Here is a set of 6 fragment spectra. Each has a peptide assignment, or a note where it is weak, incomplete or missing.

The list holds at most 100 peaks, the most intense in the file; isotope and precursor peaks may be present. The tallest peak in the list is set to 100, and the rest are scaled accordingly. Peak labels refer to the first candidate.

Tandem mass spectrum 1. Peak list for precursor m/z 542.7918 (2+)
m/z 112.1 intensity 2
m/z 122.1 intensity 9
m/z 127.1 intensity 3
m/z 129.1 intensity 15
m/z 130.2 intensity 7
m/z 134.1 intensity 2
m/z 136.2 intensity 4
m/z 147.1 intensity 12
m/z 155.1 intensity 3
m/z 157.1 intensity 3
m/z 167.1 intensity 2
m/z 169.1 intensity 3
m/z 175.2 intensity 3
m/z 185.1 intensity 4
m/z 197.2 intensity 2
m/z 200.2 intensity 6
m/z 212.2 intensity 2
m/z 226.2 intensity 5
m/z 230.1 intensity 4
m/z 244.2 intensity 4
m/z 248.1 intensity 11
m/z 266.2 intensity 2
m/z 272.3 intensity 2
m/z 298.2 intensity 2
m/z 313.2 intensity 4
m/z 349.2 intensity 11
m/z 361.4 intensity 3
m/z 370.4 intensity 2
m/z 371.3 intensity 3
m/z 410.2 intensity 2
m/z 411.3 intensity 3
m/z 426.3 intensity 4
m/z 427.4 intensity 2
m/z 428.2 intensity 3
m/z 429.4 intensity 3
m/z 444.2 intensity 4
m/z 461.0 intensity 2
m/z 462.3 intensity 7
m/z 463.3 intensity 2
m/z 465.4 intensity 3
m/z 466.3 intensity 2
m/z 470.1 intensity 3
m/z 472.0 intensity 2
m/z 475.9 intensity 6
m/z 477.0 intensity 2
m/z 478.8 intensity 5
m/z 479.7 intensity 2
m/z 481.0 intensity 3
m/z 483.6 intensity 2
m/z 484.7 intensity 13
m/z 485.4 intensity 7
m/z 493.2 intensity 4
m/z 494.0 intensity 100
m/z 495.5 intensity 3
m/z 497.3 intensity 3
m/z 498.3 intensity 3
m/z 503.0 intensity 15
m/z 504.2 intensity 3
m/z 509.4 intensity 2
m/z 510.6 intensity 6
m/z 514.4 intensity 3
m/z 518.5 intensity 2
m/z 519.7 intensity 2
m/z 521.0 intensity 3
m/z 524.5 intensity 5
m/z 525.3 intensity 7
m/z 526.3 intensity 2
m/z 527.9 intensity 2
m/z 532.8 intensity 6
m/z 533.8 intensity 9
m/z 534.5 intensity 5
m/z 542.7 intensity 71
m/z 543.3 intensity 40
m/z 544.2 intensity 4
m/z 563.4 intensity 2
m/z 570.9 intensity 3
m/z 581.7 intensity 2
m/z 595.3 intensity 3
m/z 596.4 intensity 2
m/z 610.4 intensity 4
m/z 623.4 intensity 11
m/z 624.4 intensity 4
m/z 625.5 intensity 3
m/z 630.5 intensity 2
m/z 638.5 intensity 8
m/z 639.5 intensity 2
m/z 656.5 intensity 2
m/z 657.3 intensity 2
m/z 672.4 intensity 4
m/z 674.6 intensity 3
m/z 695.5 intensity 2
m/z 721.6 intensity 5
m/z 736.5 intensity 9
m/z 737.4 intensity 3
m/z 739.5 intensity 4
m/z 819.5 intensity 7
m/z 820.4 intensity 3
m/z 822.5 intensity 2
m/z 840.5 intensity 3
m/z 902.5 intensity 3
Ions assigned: 129.1: a1 or y1-H2O, 147.1: y1, 226.2: b2-H2O, 230.1: y2-H2O, 244.2: b2, 248.1: y2, 313.2: b3-H3PO4, 349.2: y3, 426.3: b4-H3PO4, 444.2: y4-H2O, 462.3: y4, 463.3: y4 isotope, 494.0: p-H3PO4++, 525.3: b5-H3PO4, 526.3: b5-H3PO4 isotope, 533.8: p-H2O++, 623.4: b5, 624.4: b5 isotope, 638.5: b6-H3PO4, 639.5: b6-H3PO4 isotope, 736.5: b6, 737.4: b6 isotope, 739.5: b7-H3PO4, 819.5: b7-H2O, 840.5: b8-H3PO4
Rank 1: RSS(ph)LVITTK
Estimated confidence: 70%
Alternatives: RS(ph)SLVITTK (25%)
Same sequence; the site is what is uncertain.

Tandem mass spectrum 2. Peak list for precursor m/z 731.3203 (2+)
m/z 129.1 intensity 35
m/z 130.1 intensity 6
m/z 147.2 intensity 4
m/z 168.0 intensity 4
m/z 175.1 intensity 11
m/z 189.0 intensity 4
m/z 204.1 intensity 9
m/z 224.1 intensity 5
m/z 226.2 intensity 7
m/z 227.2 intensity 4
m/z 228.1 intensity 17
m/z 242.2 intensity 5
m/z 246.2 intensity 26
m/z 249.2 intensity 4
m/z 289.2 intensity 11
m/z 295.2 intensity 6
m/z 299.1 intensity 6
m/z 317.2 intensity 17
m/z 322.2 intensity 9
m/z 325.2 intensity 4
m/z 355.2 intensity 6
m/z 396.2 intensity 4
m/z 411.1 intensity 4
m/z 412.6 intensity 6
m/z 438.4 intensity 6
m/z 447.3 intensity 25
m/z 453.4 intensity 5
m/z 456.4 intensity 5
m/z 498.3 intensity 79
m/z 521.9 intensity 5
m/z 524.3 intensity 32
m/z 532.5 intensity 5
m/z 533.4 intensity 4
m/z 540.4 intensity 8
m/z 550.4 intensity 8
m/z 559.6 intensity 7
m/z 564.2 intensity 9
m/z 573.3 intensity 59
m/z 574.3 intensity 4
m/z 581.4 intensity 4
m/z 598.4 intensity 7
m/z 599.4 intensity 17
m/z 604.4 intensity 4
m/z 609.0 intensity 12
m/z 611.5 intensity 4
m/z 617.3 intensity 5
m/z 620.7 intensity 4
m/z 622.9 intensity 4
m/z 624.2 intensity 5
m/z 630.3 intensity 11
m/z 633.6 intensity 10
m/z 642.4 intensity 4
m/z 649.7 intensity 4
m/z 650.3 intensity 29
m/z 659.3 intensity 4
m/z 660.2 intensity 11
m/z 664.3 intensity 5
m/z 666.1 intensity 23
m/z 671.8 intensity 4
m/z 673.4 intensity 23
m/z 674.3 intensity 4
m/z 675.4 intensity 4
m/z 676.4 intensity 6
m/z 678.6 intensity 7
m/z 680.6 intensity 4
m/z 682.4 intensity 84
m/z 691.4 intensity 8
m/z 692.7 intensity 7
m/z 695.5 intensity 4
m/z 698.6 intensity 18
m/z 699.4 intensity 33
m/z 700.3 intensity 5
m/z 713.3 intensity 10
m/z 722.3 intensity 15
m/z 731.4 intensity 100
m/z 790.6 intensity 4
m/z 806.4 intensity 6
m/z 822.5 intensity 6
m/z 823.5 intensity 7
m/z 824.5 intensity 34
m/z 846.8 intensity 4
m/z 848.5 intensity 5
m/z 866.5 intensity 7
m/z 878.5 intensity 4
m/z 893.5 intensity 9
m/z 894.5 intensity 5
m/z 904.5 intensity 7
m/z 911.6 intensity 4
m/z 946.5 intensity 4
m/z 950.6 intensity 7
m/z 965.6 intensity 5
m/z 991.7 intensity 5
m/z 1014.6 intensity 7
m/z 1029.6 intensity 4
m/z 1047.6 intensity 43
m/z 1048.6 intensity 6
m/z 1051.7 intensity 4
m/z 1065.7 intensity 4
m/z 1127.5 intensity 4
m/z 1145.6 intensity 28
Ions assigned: 175.1: y1, 228.1: b3-H2O, 246.2: b3, 289.2: a4, 317.2: b4, 396.2: b5-H2O, 447.3: y8-H3PO4++, 453.4: b6-H2O, 498.3: y4, 524.3: y10-H3PO4++, 540.4: b7-H3PO4, 573.3: y10++, 581.4: y5-H2O, 599.4: y5, 609.0: y11++, 682.4: p-H3PO4++, 722.3: p-H2O++, 806.4: y7-H2O, 824.5: y7, 866.5: b10-H3PO4, 893.5: y8-H3PO4, 894.5: y8-H3PO4 isotope, 950.6: y9-H3PO4, 1047.6: y10-H3PO4, 1127.5: y10-H2O, 1145.6: y10
Rank 1: TSGAPGS(ph)PQTPPER
Estimated confidence: 99%
PTMs: phosphorylation on S7; Intensity explained: 47%; Organism: Homo sapiens

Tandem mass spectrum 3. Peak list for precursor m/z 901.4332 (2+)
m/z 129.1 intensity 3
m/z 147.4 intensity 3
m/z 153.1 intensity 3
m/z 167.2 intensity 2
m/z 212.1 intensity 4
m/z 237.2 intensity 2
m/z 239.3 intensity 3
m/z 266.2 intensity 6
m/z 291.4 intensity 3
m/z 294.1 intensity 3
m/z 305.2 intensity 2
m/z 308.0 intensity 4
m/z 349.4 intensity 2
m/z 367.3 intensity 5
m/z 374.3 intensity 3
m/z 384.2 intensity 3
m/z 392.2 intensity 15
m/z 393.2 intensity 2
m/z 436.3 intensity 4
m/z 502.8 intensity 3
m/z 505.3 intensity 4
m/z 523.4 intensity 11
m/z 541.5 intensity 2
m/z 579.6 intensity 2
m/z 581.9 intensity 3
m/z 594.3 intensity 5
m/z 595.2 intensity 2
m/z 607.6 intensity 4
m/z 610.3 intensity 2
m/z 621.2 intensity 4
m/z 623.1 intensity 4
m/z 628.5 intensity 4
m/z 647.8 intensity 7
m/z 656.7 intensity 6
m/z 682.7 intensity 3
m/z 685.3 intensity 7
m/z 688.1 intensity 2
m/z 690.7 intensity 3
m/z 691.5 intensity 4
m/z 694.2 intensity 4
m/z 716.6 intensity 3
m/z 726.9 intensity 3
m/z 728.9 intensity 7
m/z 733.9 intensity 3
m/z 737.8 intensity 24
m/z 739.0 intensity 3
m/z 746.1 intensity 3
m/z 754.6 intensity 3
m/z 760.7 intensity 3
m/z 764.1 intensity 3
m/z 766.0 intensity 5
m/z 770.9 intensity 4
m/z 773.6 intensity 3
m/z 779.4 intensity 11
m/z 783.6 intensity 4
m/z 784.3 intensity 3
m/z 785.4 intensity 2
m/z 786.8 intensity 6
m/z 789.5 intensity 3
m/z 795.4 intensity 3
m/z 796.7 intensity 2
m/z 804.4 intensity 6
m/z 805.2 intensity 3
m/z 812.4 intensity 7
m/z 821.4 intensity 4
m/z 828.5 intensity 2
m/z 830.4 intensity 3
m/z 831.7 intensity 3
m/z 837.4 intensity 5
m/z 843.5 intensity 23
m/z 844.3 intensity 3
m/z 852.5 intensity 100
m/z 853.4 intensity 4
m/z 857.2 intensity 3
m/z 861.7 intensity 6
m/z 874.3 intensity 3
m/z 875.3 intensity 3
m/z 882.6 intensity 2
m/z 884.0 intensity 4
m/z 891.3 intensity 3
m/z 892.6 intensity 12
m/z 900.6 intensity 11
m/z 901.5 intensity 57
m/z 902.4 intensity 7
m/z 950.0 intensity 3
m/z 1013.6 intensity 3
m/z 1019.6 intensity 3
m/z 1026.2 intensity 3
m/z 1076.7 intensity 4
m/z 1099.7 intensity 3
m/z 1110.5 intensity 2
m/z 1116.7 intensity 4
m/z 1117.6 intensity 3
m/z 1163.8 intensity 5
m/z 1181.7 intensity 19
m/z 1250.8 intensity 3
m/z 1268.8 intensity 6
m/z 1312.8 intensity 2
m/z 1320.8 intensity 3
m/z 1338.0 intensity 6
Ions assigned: 129.1: y1-H2O, 212.1: b2-H2O, 349.4: b3-H2O, 367.3: b3, 374.3: y4-H2O, 392.2: y4, 393.2: y4 isotope, 436.3: b4-H2O, 523.4: b5-H3PO4, 610.3: y6-H2O, 621.2: b5, 628.5: y6, 685.3: y7, 691.5: b7-H3PO4, 737.8: y15-H3PO4++, 779.4: b16-H3PO4++, 795.4: y8-H2O, 804.4: b8-H3PO4, 805.2: b8-H3PO4 isotope, 852.5: p-H3PO4++, 882.6: y9-H2O, 892.6: p-H2O++, 1013.6: y10, 1019.6: b10-H3PO4, 1076.7: b11-H3PO4, 1181.7: y12, 1250.8: y13-H3PO4, 1312.8: b13-H3PO4
Rank 1: KTHSS(ph)PALSQGHVTGSK
Estimated confidence: 55%
Alternatives: KTHS(ph)SPALSQGHVTGSK (40%)
Same sequence; the site is what is uncertain.
Organism: Homo sapiens

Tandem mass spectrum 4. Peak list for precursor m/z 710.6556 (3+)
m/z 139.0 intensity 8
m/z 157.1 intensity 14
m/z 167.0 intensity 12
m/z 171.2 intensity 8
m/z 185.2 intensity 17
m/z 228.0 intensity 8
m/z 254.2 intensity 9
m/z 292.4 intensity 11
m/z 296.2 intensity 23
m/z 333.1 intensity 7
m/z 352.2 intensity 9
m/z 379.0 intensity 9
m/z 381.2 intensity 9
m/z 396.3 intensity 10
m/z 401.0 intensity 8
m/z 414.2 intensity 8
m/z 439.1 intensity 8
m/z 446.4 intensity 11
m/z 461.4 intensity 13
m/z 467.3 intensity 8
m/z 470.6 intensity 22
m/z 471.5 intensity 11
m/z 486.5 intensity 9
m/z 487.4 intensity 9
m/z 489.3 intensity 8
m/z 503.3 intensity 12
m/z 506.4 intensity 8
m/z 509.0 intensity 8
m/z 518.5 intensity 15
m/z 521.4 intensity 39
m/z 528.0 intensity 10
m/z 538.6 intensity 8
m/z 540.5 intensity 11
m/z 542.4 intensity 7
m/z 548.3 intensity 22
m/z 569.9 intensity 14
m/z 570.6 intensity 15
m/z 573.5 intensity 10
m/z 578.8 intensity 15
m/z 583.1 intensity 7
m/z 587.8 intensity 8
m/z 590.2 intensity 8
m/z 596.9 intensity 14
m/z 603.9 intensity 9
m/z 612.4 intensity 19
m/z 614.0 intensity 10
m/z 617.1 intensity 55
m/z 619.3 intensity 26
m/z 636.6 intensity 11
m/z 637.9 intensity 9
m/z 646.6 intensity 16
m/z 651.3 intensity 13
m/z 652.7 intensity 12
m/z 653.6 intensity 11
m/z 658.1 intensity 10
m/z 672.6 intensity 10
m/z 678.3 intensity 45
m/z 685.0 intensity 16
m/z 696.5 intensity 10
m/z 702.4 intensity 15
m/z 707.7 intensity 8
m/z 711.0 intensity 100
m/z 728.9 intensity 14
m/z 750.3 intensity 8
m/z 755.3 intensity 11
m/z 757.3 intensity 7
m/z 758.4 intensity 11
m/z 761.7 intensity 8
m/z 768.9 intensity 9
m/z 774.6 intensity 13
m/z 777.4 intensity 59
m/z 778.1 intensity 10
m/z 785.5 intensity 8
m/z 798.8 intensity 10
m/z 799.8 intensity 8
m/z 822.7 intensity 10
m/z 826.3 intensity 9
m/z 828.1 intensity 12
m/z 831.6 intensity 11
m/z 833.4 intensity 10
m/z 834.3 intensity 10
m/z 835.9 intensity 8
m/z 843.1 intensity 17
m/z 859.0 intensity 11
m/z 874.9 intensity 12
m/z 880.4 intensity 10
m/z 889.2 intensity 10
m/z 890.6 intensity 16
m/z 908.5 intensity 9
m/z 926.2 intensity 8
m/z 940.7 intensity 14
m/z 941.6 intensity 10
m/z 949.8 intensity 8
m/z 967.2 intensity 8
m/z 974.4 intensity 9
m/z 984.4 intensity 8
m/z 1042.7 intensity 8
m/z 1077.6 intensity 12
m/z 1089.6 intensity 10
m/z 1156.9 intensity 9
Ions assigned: 185.2: b2, 254.2: b3-H3PO4, 333.1: y3, 352.2: b3, 461.4: y4, 521.4: y10++, 548.3: y5, 578.8: y11++, 619.3: y6, 678.3: p-H3PO4+++, 758.4: b7-H2O, 940.7: y9, 941.6: y9 isotope, 974.4: b9, 1089.6: b10
Rank 1: SPS(ph)PEPTVVDTPSHASQSAR
Estimated confidence: 65%
Alternatives: S(ph)PSPEPTVVDTPSHASQSAR (25%)
Same sequence; the site is what is uncertain.
Organism: Homo sapiens

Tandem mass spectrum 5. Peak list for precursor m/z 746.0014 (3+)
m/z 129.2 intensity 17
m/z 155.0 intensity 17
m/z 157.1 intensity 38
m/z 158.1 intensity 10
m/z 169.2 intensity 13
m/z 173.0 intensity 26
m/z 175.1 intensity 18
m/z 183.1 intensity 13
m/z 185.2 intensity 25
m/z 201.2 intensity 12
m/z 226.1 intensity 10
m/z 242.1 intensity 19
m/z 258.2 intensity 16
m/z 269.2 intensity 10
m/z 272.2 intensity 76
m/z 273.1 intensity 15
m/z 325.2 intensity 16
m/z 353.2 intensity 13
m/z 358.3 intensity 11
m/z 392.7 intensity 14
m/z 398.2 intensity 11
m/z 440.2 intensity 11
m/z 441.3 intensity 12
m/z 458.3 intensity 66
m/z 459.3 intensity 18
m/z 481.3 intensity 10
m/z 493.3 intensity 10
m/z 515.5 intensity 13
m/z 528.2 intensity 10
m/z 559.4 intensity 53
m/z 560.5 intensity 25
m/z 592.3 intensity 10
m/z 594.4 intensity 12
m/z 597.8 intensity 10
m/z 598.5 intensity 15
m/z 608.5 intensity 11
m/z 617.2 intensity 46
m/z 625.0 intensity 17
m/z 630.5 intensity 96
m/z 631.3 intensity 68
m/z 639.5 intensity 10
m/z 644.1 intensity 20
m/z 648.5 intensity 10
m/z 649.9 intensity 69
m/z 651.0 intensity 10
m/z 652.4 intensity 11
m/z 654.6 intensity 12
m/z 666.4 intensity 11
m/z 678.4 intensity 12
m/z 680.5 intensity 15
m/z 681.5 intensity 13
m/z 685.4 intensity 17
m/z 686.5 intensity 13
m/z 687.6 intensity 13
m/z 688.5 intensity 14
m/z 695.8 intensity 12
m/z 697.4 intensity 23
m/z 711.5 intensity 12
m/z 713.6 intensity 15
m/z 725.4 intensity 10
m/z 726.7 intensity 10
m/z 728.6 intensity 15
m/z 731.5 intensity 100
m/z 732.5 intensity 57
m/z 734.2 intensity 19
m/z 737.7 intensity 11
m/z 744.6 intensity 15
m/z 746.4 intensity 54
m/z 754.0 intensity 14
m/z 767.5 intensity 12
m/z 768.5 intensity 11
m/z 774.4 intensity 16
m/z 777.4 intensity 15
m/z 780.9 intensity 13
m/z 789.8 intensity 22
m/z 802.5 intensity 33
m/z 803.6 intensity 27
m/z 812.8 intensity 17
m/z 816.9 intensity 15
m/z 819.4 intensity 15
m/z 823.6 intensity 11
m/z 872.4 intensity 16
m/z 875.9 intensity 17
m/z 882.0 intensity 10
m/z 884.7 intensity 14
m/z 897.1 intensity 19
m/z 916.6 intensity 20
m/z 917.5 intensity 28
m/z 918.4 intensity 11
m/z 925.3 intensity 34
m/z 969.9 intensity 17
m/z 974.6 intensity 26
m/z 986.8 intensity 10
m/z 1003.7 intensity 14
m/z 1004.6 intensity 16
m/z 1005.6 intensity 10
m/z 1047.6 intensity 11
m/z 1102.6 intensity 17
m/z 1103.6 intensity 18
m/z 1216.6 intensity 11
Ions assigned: -
Rank 1: none found

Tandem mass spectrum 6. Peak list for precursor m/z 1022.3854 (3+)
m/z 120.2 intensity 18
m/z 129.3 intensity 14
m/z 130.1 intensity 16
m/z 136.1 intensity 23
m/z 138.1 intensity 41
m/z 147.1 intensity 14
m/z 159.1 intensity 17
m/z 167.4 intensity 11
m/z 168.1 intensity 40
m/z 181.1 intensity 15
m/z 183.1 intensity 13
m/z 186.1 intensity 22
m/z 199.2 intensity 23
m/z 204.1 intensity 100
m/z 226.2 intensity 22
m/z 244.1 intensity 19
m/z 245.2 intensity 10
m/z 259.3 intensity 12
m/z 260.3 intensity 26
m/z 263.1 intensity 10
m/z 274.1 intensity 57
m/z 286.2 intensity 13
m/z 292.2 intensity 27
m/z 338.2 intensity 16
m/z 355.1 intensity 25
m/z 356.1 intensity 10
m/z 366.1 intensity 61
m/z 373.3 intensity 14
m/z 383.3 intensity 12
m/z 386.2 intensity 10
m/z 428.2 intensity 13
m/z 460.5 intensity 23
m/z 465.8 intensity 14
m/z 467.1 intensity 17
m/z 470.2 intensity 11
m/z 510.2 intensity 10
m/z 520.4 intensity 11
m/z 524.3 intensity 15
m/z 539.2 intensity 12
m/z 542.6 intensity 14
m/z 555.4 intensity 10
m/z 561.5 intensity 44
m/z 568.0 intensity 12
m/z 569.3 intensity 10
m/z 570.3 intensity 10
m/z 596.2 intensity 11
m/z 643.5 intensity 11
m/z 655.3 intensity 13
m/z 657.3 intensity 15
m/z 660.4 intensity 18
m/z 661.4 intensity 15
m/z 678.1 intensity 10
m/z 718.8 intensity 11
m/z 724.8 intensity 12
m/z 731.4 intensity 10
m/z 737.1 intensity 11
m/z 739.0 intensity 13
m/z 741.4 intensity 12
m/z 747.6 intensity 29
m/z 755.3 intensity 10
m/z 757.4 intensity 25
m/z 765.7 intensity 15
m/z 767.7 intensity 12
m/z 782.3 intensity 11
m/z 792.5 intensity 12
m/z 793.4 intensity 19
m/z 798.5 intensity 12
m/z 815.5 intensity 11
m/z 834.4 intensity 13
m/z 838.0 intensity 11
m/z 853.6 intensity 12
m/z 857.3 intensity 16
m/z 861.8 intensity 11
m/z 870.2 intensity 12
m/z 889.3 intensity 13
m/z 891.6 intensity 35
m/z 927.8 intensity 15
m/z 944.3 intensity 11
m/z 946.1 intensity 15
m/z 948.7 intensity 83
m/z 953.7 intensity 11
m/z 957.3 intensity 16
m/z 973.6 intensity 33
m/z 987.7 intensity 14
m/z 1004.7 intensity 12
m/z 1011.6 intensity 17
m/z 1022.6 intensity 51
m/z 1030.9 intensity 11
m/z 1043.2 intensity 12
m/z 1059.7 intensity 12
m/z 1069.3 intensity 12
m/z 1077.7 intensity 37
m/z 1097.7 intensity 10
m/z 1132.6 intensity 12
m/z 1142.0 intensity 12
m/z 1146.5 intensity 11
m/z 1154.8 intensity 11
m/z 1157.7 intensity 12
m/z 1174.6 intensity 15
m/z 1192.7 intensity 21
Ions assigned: 136.1: imm(Y), 159.1: imm(W), 226.2: b2-H2O, 244.1: b2, 260.3: y2, 373.3: b3, 460.5: y4, 561.5: y5, 643.5: y6-NH3, 657.3: b6-NH3, 747.6: y7, 757.4: b7-H2O, 815.5: b13++ or b8-NH3, 891.6: y9, 946.1: b16-H3PO4++, 948.7: y10, 1077.7: y11, 1132.6: b10, 1192.7: y12
Rank 1: ENEEGDTGNWYS(ph)S(ph)DEDEGGSSVTSILK
Estimated confidence: 55%
Alternatives: ENEEGDT(ph)GNWYS(ph)SDEDEGGSSVTSILK (20%); ENEEGDT(ph)GNWYSS(ph)DEDEGGSSVTSILK (10%); ENEEGDTGNWY(ph)S(ph)SDEDEGGSSVTSILK (10%)
Same sequence; the site is what is uncertain.
Organism: Homo sapiens

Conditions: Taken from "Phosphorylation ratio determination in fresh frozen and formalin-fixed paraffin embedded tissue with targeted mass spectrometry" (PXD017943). Biological source: Homo sapiens. These spectra were measured on Orbitrap Fusion Lumos. Fragment m/z values are accurate only to about 0.5.